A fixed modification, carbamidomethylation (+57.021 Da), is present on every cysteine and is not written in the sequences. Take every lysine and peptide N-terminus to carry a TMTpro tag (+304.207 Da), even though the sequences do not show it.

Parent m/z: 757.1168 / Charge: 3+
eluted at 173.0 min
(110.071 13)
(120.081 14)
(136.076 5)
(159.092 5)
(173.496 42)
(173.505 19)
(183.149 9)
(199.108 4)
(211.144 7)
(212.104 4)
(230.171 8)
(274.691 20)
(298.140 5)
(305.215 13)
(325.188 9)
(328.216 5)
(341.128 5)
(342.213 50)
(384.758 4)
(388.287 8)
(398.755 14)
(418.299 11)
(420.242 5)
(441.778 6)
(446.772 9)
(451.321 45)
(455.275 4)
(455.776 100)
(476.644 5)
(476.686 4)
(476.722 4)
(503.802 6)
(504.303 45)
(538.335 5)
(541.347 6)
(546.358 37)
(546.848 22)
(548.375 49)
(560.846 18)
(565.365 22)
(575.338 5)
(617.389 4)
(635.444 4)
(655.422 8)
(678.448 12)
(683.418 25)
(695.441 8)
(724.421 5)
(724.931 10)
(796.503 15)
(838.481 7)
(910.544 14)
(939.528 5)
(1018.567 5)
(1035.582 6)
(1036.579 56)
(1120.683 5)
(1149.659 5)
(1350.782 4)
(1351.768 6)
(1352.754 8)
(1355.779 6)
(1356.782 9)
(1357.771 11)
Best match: LQHINPLLPTCLNK - very strong
PTMs: only the fixed ones | Molecular formula: C90[13C]14H175N23[15N]4O26S | Precursor error: +0.5 ppm | Explained intensity: 64% | Cleavages seen: 13 of 13 | Source protein: Mini-chromosome maintenance complex-binding protein (Mcmbp, Q8R3C0) | Precursor neutral mass: 2268.329 Da
What each peak is: [(110.071, "Imm-H"), (183.149, "PL-CO internal"), (199.108, "PT internal"), (211.144, "PL internal"), (212.104, "NP internal"), (305.215, "whole tag"), (325.188, "INP internal"), (342.213, "b3 2+"), (398.755, "b4 2+"), (418.299, "b1"), (446.772, "b5-H2O 2+"), (451.321, "y1"), (455.776, "b5 2+"), (504.303, "b6 2+"), (546.358, "b2"), (560.846, "b7 2+"), (565.365, "y2"), (575.338, "y7 2+"), (617.389, "b8 2+"), (655.422, "a3"), (678.448, "y3"), (683.418, "b3"), (796.503, "b4"), (838.481, "y4"), (910.544, "b5"), (939.528, "y5"), (1018.567, "y6-H2O"), (1036.579, "y6"), (1120.683, "b7"), (1149.659, "y7")]

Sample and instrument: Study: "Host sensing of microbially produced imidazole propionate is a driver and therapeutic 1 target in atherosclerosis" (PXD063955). The biological material was derived from Mus musculus. Digestion protease: trypsin. These are HCD spectra acquired on Orbitrap Fusion.